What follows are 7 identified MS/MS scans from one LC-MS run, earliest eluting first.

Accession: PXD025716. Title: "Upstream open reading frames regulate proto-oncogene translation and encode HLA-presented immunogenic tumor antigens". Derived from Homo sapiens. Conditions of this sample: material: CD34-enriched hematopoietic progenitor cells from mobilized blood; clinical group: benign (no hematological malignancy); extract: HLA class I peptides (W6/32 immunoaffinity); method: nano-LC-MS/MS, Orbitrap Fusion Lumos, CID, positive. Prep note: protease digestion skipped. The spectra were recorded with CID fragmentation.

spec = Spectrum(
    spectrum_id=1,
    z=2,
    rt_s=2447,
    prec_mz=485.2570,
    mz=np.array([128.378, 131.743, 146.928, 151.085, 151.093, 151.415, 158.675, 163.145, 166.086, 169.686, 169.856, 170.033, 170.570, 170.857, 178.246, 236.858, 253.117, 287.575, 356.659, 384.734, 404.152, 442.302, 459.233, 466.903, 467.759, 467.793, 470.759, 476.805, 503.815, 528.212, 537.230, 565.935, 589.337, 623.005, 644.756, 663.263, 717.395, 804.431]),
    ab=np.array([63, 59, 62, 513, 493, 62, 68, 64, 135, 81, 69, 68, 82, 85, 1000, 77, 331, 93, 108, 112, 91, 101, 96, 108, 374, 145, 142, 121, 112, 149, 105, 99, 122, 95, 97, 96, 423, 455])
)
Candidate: KTIVM(ox)GASF
Confidence: confident
Labelled peaks: 166.086 y1, 253.117 y2, 442.302 b4, 528.212 y5, 589.337 b5, 717.395 b7, 804.431 b8

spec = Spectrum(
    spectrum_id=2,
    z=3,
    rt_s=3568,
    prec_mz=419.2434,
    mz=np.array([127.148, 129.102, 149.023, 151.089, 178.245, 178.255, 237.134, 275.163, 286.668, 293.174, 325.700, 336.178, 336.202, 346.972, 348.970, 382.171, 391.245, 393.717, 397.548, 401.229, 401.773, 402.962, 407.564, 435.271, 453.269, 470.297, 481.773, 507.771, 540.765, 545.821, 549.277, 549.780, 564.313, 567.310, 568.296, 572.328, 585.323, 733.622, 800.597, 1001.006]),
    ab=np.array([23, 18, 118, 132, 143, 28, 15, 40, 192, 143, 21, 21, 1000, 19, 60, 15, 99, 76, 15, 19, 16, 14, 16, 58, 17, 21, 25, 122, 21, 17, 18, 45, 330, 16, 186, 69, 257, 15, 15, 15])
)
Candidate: KLIDDVHRLF
Confidence: confident
Labelled peaks: 237.134 internal-VH, 286.668 y4 2+, 336.202 y5 2+, 393.717 y6 2+, 435.271 y3, 453.269 b4-NH3, 470.297 b4, 507.771 y8 2+, 545.821 b9 2+, 564.313 y9 2+, 567.310 b5-H2O, 568.296 b5-NH3, 572.328 y4, 585.323 b5

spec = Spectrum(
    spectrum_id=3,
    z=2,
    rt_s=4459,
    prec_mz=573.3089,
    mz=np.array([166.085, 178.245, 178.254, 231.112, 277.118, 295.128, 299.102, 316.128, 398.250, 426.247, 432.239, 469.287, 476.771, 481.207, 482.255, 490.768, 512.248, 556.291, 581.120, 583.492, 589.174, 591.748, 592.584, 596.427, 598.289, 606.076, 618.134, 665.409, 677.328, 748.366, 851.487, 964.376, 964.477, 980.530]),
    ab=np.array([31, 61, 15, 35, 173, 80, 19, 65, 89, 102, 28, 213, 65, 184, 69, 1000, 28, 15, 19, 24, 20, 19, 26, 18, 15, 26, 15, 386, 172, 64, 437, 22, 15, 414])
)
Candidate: RLQAPVWEF
Confidence: confident
Labelled peaks: 166.085 y1, 277.118 y2-H2O, 295.128 y2, 316.128 internal-WE, 398.250 b3, 426.247 b7 2+, 469.287 b4, 481.207 y3, 482.255 b8-NH3 2+, 490.768 b8 2+, 512.248 internal-PVWE, 665.409 b6, 677.328 y5, 748.366 y6, 851.487 b7, 980.530 b8

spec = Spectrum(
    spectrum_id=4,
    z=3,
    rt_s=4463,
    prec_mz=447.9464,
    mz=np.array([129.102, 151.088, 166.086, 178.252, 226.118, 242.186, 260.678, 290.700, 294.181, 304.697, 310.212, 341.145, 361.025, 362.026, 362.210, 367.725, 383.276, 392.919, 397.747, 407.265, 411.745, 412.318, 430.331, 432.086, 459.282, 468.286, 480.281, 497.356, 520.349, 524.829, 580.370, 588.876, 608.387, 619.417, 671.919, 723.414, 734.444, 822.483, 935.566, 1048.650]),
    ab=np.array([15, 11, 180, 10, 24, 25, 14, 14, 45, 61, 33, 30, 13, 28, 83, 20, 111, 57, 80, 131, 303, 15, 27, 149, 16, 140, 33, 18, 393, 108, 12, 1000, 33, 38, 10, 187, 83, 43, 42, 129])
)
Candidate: RILPQDVILKF
Confidence: confident
Labelled peaks: 166.086 y1, 226.118 internal-PQ, 242.186 internal-LK, 260.678 y4 2+, 294.181 y2, 304.697 b5 2+, 310.212 y5 2+, 341.145 internal-PQD, 362.210 b6 2+, 367.725 y6 2+, 383.276 b3, 407.265 y3, 411.745 b7 2+, 459.282 b8-H2O 2+, 468.286 b8 2+, 480.281 y8 2+, 520.349 y4, 524.829 b9 2+, 588.876 b10 2+, 608.387 b5, 619.417 y5, 723.414 b6, 734.444 y6, 822.483 b7, 935.566 b8, 1048.650 b9

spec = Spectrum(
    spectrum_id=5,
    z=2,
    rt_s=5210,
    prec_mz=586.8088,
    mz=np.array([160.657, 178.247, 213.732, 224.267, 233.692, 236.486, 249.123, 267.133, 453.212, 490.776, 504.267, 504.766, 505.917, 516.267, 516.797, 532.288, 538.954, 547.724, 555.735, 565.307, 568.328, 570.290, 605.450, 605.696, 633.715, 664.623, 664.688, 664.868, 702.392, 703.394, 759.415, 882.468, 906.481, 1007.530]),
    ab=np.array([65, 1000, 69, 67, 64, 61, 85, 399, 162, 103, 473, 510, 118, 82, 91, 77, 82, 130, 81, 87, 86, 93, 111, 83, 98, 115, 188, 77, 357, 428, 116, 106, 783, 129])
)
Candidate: RIFDAVGFTF
Confidence: confident
Labelled peaks: 249.123 y2-H2O, 267.133 y2, 453.212 y4-H2O, 504.267 b9 2+, 504.766 b9 2+ iso1, 532.288 b4, 570.290 y5, 702.392 b6, 759.415 b7, 906.481 b8, 1007.530 b9

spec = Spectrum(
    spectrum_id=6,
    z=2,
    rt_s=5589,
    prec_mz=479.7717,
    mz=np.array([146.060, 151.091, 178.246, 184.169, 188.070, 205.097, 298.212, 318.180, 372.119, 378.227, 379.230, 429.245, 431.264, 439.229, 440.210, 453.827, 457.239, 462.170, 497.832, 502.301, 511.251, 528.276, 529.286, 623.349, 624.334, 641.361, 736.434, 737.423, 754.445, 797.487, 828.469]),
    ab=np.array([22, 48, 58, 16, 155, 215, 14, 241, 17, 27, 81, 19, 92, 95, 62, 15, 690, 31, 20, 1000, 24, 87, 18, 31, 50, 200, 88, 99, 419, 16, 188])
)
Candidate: TANGIALLW
Confidence: confident
Labelled peaks: 205.097 y1, 298.212 internal-IAL, 318.180 y2, 429.245 a5, 431.264 y3, 439.229 b5-H2O, 440.210 b5-NH3, 457.239 b5, 502.301 y4, 511.251 b6-NH3, 528.276 b6, 623.349 b7-H2O, 624.334 b7-NH3, 641.361 b7, 736.434 b8-H2O, 737.423 b8-NH3, 754.445 b8

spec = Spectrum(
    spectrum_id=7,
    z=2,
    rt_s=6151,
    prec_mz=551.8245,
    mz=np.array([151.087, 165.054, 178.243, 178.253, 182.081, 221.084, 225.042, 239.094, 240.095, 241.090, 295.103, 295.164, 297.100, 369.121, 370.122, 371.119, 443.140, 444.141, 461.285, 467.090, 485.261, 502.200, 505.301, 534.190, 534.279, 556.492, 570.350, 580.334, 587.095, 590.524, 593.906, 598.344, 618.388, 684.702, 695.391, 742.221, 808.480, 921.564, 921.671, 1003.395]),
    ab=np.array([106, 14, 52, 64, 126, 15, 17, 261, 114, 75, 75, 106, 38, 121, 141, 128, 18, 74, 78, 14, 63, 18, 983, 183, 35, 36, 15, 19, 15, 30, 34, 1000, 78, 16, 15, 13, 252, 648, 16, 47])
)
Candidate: LLEELPILY
Confidence: confident
Labelled peaks: 182.081 y1, 295.164 y2, 485.261 b4, 505.301 y4, 570.350 a5, 580.334 b5-H2O, 598.344 b5, 618.388 y5, 695.391 b6, 808.480 b7, 921.564 b8